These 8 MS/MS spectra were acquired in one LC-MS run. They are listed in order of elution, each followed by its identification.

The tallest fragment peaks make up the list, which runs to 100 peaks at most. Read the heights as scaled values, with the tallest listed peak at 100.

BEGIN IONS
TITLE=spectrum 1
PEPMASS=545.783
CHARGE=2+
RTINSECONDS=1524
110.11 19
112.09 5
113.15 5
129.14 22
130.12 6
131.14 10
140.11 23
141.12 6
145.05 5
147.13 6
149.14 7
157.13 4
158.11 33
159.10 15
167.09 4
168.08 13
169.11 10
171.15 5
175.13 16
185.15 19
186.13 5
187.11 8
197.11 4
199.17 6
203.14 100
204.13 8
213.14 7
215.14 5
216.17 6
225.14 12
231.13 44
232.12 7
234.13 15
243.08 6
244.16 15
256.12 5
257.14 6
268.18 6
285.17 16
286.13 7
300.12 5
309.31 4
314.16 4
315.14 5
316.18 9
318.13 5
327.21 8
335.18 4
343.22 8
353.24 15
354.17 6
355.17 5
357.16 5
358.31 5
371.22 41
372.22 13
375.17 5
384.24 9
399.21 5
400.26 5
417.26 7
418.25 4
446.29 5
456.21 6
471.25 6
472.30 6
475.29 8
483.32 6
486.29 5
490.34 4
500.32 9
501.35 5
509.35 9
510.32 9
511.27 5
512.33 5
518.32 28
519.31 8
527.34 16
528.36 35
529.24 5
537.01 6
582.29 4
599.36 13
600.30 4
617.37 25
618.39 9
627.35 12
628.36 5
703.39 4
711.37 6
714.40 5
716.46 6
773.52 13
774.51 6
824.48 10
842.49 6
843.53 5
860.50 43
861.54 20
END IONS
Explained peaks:
147.13 → y1 +K
234.13 → y2 +S
371.22 → y3 +H
518.32 → y4 +F
617.37 → y5 +V
716.46 → y6 +V
773.52 → y7 +G
860.50 → y8 +S
231.13 → b2 +TE
318.13 → b3 +S
375.17 → b4 +G
129.14 → y1-18
216.17 → y2-18
353.24 → y3-18
500.32 → y4-18
599.36 → y5-18
842.49 → y8-18
213.14 → b2-18
300.12 → b3-18
357.16 → b4-18
456.21 → b5-18
203.14 → a2
110.11 → H immonium
372.22 → y3 M+1
519.31 → y4 M+1
618.39 → y5 M+1
774.51 → y7 M+1
861.54 → y8 M+1
Likeliest peptide: TESGVVFHSK
Confidence in the match: confident
PTMs: none
Matched intensity: 46%
Cleavages seen: 8 of 9

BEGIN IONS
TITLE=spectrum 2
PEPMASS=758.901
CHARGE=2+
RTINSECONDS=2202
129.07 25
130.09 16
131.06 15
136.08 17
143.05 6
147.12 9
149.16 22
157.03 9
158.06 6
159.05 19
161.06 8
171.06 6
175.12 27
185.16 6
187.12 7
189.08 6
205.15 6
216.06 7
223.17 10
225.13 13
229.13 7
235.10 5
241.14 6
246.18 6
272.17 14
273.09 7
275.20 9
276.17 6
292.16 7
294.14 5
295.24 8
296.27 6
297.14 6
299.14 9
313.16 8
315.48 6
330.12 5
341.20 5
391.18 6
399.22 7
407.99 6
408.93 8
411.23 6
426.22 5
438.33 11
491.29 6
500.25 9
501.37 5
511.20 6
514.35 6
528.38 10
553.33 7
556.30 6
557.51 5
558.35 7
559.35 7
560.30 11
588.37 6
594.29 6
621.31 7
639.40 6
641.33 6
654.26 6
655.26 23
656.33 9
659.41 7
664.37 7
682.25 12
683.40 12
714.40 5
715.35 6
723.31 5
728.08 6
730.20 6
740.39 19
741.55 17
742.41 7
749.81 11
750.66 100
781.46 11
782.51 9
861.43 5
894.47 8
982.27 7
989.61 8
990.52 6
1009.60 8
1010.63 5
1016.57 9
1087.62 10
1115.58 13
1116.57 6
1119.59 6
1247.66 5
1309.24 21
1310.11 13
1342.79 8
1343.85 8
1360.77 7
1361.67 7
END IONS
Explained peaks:
175.12 → y1 +R
588.37 → y5
861.43 → y7 +C[+57.0215]L
989.61 → y8 +Q
1247.66 → y10 +EE
1360.77 → y11 +L
399.22 → b3 +RLE
528.38 → b4 +E
408.93 → b6^2+ +QC[+57.0215]
1016.57 → b8 +LS
1115.58 → b9 +V
1342.79 → b11 +IN
157.03 → y1-18
272.17 → y2-17
683.40 → y6-18
511.20 → b4-17
639.40 → b5-17
129.07 → a1
500.25 → a4
1087.62 → a9
749.81 → parent-18^2+
990.52 → y8 M+1
1116.57 → b9 M+1
1361.67 → y11 M+1
Likeliest peptide: RLEEQC[+57.0215]LSVINR
Confidence in the match: confident
PTMs: carbamidomethylation on C6
Matched intensity: 24%
Cleavages seen: 10 of 11

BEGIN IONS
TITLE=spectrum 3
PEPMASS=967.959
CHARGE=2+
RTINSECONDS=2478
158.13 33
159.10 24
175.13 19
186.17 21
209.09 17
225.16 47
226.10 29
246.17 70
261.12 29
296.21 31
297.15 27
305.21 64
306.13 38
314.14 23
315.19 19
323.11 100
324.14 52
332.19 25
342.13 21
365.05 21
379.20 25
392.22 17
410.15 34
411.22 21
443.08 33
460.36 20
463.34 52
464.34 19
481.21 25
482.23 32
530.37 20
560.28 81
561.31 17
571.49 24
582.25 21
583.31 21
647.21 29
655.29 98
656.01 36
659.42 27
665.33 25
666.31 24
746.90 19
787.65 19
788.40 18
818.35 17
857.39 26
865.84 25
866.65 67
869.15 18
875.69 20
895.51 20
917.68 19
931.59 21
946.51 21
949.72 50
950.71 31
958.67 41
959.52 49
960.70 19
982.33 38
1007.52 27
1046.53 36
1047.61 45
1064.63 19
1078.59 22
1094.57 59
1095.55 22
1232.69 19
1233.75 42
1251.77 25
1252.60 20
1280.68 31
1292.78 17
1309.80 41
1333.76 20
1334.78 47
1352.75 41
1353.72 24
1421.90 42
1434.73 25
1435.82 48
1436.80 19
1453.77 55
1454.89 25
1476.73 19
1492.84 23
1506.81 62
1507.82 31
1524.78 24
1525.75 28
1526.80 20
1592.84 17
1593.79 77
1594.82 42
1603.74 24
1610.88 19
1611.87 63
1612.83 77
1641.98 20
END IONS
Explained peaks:
261.12 → y2 +NK
332.19 → y3 +A
460.36 → y4 +Q
1078.59 → y9
1292.78 → y11 +TI
1421.90 → y12 +E
1492.84 → y13 +A
746.90 → y13^2+
869.15 → y15^2+ +DE
917.68 → y16^2+ +P
314.14 → b3 +TPD
443.08 → b4 +E
857.39 → b8
1603.74 → b14
296.21 → b3-18
958.67 → parent-18^2+
Likeliest peptide: TPDEAETIGRFEEQANK
Confidence in the match: fairly confident
PTMs: none
Matched intensity: 13%
Cleavages seen: 10 of 16

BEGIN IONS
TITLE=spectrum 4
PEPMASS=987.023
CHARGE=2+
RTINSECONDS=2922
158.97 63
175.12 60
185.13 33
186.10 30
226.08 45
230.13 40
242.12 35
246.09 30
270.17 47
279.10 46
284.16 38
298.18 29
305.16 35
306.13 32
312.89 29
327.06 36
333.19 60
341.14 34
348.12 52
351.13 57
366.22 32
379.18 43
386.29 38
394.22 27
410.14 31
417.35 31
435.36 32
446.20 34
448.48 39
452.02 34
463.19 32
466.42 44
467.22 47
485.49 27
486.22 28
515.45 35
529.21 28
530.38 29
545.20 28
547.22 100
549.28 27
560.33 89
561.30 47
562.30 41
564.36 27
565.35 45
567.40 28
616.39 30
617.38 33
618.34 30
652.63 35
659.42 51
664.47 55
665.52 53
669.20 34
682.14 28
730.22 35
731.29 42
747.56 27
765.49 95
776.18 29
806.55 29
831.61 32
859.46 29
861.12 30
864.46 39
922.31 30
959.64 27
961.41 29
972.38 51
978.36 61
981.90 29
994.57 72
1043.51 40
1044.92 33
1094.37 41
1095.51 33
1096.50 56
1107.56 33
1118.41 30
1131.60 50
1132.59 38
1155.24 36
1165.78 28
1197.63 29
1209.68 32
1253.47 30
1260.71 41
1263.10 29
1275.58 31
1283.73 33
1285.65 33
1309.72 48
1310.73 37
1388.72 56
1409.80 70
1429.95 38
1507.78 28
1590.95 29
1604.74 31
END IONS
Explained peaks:
175.12 → y1 +R
417.35 → y3 +QN
530.38 → y4 +L
617.38 → y5 +S
730.22 → y6 +I
1131.60 → y10
1260.71 → y11 +E
1388.72 → y12 +Q
1604.74 → y14 +SE
270.17 → b3 +VLG
567.40 → b6-18
185.13 → a2
242.12 → a3
978.36 → parent-18^2+
1132.59 → y10 M+1
Likeliest peptide: VLGVSEQESSQVISLQNR
Confidence in the match: fairly confident
PTMs: none
Matched intensity: 16%
Cleavages seen: 10 of 17

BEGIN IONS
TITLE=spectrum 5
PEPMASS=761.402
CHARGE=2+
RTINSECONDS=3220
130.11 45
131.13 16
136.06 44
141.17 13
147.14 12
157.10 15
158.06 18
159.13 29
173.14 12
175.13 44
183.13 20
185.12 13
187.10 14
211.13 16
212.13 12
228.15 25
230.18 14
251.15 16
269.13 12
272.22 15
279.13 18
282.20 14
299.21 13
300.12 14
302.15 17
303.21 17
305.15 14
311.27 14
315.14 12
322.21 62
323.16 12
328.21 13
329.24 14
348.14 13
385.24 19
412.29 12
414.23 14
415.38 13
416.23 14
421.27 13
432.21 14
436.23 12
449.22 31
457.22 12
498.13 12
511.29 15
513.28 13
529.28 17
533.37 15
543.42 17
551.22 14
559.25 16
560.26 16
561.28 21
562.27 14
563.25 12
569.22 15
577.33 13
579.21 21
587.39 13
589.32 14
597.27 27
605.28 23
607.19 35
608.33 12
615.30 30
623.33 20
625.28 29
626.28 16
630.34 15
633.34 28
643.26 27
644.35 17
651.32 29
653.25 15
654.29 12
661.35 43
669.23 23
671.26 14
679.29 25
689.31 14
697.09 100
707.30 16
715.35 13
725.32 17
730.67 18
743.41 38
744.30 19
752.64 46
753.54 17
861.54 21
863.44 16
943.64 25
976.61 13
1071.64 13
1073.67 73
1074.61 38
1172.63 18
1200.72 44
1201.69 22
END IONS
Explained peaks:
175.13 → y1 +R
322.21 → y2 +F
661.35 → y5 +PIE
863.44 → y7 +AM
976.61 → y8 +L
1073.67 → y9 +P
615.30 → y10^2+ +R
697.09 → y11^2+ +Y
449.22 → b3 +EYR
861.54 → b7
1071.64 → b9 +PI
1200.72 → b10 +E
157.10 → y1-18
158.06 → y1-17
305.15 → y2-17
432.21 → b3-17
529.28 → b4-17
421.27 → a3
752.64 → parent-18^2+
136.06 → Y immonium
1074.61 → y9 M+1
1201.69 → b10 M+1
Likeliest peptide: EYRPLAMPIEFR
Confidence in the match: confident
PTMs: none
Matched intensity: 35%
Cleavages seen: 9 of 11

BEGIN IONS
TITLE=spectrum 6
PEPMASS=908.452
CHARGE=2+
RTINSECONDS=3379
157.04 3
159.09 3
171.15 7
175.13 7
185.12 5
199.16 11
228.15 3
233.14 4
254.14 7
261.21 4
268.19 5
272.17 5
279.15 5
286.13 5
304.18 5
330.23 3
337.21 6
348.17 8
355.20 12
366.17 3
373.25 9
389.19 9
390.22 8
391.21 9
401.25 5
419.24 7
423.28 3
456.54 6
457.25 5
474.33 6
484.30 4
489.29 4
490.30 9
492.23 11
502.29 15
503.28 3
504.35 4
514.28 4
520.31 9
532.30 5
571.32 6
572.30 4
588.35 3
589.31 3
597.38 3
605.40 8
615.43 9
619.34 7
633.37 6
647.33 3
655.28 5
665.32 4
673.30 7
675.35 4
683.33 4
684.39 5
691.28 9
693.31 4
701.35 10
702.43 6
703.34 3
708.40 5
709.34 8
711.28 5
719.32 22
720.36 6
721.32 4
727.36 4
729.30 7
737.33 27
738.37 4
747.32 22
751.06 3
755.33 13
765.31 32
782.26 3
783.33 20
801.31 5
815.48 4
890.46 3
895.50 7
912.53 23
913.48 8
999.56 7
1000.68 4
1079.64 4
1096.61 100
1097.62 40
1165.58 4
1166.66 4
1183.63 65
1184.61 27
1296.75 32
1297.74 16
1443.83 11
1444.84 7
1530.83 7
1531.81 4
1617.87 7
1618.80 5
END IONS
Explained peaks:
175.13 → y1 +R
304.18 → y2 +E
490.30 → y3 +W
619.34 → y4 +E
815.48 → y6 +PV
912.53 → y7 +P
999.56 → y8 +S
1096.61 → y9 +P
1183.63 → y10 +S
1296.75 → y11 +L
1443.83 → y12 +F
1530.83 → y13 +S
1617.87 → y14 +S
199.16 → b2 +TP
373.25 → b4 +SS
520.31 → b5 +F
633.37 → b6 +L
701.35 → y5-17
895.50 → y7-17
1079.64 → y9-17
1165.58 → y10-18
268.19 → b3-18
355.20 → b4-18
502.29 → b5-18
615.43 → b6-18
171.15 → a2
492.23 → a5
605.40 → a6
159.09 → W immonium
913.48 → y7 M+1
1000.68 → y8 M+1
1097.62 → y9 M+1
1184.61 → y10 M+1
1297.74 → y11 M+1
1444.84 → y12 M+1
1531.81 → y13 M+1
1618.80 → y14 M+1
Likeliest peptide: TPSSFLSPSPPVEWER
Confidence in the match: confident
PTMs: none
Matched intensity: 56%
Cleavages seen: 13 of 15

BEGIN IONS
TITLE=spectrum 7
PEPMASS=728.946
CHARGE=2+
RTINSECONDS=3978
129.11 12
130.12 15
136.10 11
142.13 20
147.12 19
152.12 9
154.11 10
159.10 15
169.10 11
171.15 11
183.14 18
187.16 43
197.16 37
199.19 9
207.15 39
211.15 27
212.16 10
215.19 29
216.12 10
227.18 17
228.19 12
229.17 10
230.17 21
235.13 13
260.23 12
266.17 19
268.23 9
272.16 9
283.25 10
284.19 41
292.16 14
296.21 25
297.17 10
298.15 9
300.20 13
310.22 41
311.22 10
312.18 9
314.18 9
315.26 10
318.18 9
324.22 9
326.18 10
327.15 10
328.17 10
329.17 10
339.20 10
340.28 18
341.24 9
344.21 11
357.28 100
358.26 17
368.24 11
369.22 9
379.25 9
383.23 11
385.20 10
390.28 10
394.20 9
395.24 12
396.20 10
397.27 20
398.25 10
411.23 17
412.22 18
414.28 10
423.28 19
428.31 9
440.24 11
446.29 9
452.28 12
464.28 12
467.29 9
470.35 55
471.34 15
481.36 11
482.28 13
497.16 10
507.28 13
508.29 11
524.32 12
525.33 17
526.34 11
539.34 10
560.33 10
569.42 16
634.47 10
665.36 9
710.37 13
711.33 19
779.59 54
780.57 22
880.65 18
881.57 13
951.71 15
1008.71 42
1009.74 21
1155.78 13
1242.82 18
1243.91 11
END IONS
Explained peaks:
147.12 → y1 +K
260.23 → y2 +L
357.28 → y3 +P
470.35 → y4 +L
569.42 → y5 +V
779.59 → y7 +PL
390.28 → y7^2+
880.65 → y8 +T
951.71 → y9 +A
1008.71 → y10 +G
1155.78 → y11 +F
1242.82 → y12 +S
215.19 → b2 +LT
129.11 → y1-18
130.12 → y1-17
340.28 → y3-17
197.16 → b2-18
284.19 → b3-18
187.16 → a2
358.26 → y3 M+1
471.34 → y4 M+1
780.57 → y7 M+1
881.57 → y8 M+1
1009.74 → y10 M+1
1243.91 → y12 M+1
Likeliest peptide: LTSFGATPLVLPLK
Confidence in the match: confident
PTMs: none
Matched intensity: 41%
Cleavages seen: 11 of 13

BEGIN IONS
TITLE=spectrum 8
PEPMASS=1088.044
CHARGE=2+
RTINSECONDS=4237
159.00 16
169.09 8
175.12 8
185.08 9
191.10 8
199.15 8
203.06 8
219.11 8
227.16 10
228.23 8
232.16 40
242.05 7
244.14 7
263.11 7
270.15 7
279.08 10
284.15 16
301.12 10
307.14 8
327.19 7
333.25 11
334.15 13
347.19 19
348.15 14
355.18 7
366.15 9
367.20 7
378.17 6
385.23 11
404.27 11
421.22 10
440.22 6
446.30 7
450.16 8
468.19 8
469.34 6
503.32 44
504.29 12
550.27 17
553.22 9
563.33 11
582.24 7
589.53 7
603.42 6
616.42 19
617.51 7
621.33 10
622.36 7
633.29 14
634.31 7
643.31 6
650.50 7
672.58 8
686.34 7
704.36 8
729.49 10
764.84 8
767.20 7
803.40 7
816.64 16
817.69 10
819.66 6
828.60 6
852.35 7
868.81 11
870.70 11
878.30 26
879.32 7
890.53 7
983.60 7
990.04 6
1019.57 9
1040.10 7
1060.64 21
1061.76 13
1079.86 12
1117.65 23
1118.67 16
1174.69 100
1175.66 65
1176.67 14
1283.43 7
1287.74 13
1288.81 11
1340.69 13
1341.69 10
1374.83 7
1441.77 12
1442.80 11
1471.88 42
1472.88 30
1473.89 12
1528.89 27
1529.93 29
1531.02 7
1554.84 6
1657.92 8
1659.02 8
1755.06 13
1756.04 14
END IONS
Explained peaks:
175.12 → y1 +R
232.16 → y2 +G
347.19 → y3 +D
446.30 → y4 +V
503.32 → y5 +G
616.42 → y6 +I
729.49 → y7 +L
816.64 → y8 +S
1060.64 → y10 +PF
1117.65 → y11 +G
1174.69 → y12 +G
1287.74 → y13 +I
1374.83 → y14 +S
1471.88 → y15 +P
1528.89 → y16 +G
1657.92 → y17 +E
1755.06 → y18 +P
878.30 → y18^2+
219.11 → b2 +AF
334.15 → b3 +D
421.22 → b4 +S
704.36 → b7 +PEG
686.34 → b7-18
983.60 → b10-18
191.10 → a2
504.29 → y5 M+1
617.51 → y6 M+1
817.69 → y8 M+1
1061.76 → y10 M+1
1118.67 → y11 M+1
1175.66 → y12 M+1
1288.81 → y13 M+1
1472.88 → y15 M+1
1529.93 → y16 M+1
1659.02 → y17 M+1
1756.04 → y18 M+1
Likeliest peptide: AFDSPEGPSIGGPFSLIGVDGR
Confidence in the match: confident
PTMs: none
Matched intensity: 56%
Cleavages seen: 19 of 21

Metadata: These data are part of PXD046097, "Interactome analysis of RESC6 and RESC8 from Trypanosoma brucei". Sample origin: Trypanosoma brucei. Sample conditions: strain: procyclic form 29-13; material: mitochondrial extract; extract: streptavidin pulldown of biotinylated proteins; genotype: RESC8-TurboID, RESC14 RNAi. Cleaved with trypsin. These are HCD spectra acquired on Orbitrap Fusion Lumos. Low-resolution MS/MS; allow 0.5 m/z on fragment masses.